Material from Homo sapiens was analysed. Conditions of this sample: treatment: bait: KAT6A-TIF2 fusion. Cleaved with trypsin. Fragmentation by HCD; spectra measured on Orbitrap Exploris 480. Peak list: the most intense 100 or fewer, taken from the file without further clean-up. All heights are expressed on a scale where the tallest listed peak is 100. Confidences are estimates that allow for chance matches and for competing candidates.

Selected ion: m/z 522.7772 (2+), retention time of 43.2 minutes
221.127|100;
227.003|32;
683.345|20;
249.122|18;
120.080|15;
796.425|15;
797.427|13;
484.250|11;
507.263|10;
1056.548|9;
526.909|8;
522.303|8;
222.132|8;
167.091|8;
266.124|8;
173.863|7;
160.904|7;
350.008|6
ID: TFLAQH[Carbamidomethyl]ASL
Confidence in the match: 35%
Precursor neutral mass: 1043.540 Da
Assigned peaks:
* 484.250 = y4
* 683.345 = y6
* 796.425 = y7
* 249.122 = b2
* 221.127 = a2
* 266.124 = int H[Carbamidomethyl]A
* 120.080 = immonium F
* 222.132 = a2 isotope
* 797.427 = y7 isotope